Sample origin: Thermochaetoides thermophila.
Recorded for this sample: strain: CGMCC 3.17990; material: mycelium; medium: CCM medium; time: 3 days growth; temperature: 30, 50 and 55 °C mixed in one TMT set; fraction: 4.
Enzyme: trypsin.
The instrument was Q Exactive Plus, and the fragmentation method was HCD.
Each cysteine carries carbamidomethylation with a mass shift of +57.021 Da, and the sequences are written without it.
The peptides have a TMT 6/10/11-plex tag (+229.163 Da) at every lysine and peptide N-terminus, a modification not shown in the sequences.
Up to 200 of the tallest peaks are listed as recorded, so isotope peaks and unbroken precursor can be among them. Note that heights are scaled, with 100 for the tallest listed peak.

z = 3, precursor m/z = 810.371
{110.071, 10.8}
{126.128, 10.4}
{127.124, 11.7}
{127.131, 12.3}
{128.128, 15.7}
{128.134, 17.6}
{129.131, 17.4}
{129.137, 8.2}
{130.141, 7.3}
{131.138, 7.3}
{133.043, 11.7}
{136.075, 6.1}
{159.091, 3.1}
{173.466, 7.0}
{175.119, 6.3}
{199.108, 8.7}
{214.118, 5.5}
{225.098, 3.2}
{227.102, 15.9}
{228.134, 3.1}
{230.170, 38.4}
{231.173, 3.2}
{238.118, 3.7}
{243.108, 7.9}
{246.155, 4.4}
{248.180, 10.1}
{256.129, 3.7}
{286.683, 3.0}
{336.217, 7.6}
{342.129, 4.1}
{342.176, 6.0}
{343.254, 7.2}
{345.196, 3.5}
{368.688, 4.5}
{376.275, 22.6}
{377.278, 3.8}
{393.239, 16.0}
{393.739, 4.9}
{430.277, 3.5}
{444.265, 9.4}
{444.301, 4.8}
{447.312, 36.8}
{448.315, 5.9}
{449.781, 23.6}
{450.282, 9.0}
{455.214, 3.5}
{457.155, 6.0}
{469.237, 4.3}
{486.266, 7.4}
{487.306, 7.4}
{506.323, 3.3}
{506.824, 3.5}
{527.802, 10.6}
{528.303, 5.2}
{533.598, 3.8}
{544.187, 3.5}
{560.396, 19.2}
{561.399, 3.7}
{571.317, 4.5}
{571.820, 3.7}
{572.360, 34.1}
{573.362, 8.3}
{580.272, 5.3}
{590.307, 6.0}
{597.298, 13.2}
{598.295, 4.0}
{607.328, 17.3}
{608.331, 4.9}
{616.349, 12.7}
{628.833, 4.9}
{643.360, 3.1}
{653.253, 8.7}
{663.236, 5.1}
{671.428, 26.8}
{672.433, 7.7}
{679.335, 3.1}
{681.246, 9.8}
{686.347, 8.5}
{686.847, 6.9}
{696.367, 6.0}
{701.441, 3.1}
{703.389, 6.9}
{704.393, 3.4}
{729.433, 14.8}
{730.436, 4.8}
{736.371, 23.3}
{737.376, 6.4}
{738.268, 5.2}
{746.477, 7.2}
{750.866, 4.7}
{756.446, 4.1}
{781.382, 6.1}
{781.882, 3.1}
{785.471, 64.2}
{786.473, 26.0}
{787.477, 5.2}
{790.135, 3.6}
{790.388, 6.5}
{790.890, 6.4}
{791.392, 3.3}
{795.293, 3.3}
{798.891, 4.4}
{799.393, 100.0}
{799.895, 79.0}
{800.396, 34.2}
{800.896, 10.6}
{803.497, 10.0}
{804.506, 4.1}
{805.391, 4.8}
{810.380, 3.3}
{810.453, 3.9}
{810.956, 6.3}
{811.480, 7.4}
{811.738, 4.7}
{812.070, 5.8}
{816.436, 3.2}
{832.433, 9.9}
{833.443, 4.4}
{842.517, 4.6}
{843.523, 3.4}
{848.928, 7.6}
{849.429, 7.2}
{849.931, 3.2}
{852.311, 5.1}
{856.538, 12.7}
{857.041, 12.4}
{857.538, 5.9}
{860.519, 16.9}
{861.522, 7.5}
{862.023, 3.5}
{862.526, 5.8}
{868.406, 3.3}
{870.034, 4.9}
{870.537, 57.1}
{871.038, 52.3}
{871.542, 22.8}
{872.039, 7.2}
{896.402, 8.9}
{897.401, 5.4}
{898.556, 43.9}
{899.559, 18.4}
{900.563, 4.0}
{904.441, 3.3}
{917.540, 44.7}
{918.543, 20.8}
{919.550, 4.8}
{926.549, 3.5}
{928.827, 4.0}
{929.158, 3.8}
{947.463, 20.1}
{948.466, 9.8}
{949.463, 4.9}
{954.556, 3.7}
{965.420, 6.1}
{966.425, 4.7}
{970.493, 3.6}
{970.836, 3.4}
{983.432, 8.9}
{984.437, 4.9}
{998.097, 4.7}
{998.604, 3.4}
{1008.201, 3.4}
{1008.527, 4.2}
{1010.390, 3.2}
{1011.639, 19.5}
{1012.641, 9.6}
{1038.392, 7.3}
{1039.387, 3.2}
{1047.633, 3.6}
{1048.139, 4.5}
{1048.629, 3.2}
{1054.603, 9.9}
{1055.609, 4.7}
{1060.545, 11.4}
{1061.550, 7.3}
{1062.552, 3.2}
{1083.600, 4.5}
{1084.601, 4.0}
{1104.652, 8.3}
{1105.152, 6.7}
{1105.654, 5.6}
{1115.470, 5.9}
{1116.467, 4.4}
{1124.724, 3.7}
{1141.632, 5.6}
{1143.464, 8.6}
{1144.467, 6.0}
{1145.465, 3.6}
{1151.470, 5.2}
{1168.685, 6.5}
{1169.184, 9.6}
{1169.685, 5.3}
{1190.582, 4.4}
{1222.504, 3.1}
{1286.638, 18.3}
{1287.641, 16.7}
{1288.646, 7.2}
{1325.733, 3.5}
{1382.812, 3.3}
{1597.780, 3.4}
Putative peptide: DVYECSCPEIDELCAIAR [highly likely]
Calculated mass: 2428.0912 Da
Matched intensity: 23%
Bonds covered: 15 of 17
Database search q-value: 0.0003
Species: Chaetomium thermophilum
Measured neutral mass: 2428.091 Da
Order not shown by the fragments: P8-E9, A15-I16
Annotation: 175.119: y(1); 246.155: y(2); 430.277: y(4); 590.307: y(5); 703.389: y(6); 832.433: y(7); 947.463: y(8); 1060.545: y(9); 1286.638: y(11); 345.196: b(1); 444.265: b(2); 607.328: b(3); 736.371: b(4); 896.402: b(5); 983.432: b(6); 1143.464: b(7); 965.420: b(6)-H2O; 1222.504: b(8)-H2O; 868.406: a(5); 1115.470: a(7); 133.043: imm(C(cam)); 136.075: imm(Y); 230.170: intact tag; 126.128: reporter; 127.124: reporter; 127.131: reporter; 128.128: reporter; 128.134: reporter; 129.131: reporter; 129.137: reporter; 130.141: reporter; 131.138: reporter; 231.173: intact tag+i; 608.331: b(3)+i; 704.393: y(6)+i; 737.376: b(4)+i; 833.443: y(7)+i; 897.401: b(5)+i; 948.466: y(8)+i; 949.463: y(8)+2i; 966.425: b(6)-H2O+i; 984.437: b(6)+i; 1061.550: y(9)+i; 1062.552: y(9)+2i; 1116.467: a(7)+i; 1144.467: b(7)+i; 1145.465: b(7)+2i; 1287.641: y(11)+i; 1288.646: y(11)+2i